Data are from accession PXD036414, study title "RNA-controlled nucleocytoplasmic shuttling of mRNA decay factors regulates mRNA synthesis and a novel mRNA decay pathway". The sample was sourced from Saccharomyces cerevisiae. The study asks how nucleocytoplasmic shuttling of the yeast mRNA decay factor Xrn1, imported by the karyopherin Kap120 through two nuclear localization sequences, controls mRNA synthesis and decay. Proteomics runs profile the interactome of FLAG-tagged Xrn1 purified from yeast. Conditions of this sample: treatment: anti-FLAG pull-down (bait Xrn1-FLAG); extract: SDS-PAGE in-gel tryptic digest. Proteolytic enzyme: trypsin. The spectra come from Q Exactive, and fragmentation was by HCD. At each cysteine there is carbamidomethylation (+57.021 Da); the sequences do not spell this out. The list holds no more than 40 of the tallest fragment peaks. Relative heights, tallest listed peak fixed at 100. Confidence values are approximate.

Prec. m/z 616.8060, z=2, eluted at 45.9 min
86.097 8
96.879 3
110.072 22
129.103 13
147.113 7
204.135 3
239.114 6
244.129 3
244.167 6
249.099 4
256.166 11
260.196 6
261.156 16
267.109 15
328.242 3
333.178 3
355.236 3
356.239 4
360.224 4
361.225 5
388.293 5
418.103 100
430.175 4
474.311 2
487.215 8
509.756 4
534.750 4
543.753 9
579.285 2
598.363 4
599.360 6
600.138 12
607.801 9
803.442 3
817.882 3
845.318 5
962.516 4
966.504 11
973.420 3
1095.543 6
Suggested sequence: HEYYHDKLK
Confidence: 0.99
Molecular formula: C57H81N15O16 | Error: -0.9 ppm | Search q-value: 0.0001 | From protein: 5'-3' exoribonuclease 1 (XRN1, P22147) | Taxon: Saccharomyces cerevisiae | Neutral mass: 1231.597 Da | Order not fixed by the main ion series: Y4-D6
Assignments:
86.097 8 Imm-L/I
96.879 3 ?
110.072 22 Imm-H
129.103 13 y1-H2O
147.113 7 y1
204.135 3 ?
239.114 6 a2
244.129 3 ?
244.167 6 ?
249.099 4 b2-H2O
256.166 11 ?
260.196 6 y2
261.156 16 ?
267.109 15 b2
328.242 3 ?
333.178 3 ?
355.236 3 ?
356.239 4 ?
360.224 4 ?
361.225 5 ?
388.293 5 y3
418.103 100 ?
430.175 4 b3
474.311 2 ?
487.215 8 b7^2+
509.756 4 ?
534.750 4 b8-H2O^2+
543.753 9 b8^2+
579.285 2 ?
598.363 4 ?
599.360 6 ?
600.138 12 ?
607.801 9 parent-H2O^2+
803.442 3 y6
817.882 3 ?
845.318 5 b6
962.516 4 ?
966.504 11 y7
973.420 3 b7
1095.543 6 y8